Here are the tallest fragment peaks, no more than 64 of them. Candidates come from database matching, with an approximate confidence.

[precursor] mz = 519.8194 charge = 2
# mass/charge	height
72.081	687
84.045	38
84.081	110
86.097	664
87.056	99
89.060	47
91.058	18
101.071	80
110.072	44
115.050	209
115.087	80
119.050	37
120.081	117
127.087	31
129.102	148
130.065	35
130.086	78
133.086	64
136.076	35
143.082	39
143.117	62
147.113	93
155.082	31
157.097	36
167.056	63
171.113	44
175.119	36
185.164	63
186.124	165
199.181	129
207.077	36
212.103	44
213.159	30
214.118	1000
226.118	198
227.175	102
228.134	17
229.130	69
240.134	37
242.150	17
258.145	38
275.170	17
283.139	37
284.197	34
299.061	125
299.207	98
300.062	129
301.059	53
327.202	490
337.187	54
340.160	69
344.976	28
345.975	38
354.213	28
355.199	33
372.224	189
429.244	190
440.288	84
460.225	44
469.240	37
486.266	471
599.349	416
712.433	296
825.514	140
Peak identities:
147.113  y1 +K
275.170  y2 +Q
372.224  y3 +P
429.244  y4 +G
486.266  y5 +G
599.349  y6 +I
712.433  y7 +L
825.514  y8 +I
115.050  b1 +[Carbamyl]-A
214.118  b2 +V
327.202  b3 +I
440.288  b4 +L
129.102  y1-H2O
130.086  y1-NH3
258.145  y2-NH3
354.213  y3-H2O
355.199  y3-NH3
469.240  y5-NH3
87.056  a1
186.124  a2
299.207  a3
127.087  internal GP-CO
143.117  internal IG-CO
155.082  internal GP
171.113  internal IG
185.164  internal VI-CO
199.181  internal IL-CO
212.103  internal GGP
213.159  internal VI
226.118  internal PQ
227.175  internal IL
228.134  internal IGG
283.139  internal GPQ
284.197  internal LIG
340.160  internal GGPQ
72.081  V immonium
84.045  Q-NH3 immonium
84.081  K-NH3 immonium
86.097  L/I immonium
101.071  Q immonium
Top candidate: [Carbamyl]-AVILIGGPQK
Probability: 0.99
Monoisotopic mass: 1037.6233 Da; Precursor error: +0.9 ppm; Source protein: Mannose-1-phosphate guanylyltransferase regulatory subunit alpha (GMPPA, Q96IJ6); Position in protein: 4-13; Protein's organism: Homo sapiens; Observed mass: 1037.624 Da; Order taken from the database: none

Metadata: Material from Homo sapiens was analysed. Recorded for this sample: material: lung tissue; clinical group: lung squamous cell carcinoma tumor; method: label-free LC-MS/MS, Q Exactive, basic reversed-phase fractionation; fraction: bRPLC fraction 12. The digest was prepared with trypsin. Dissociation method: HCD.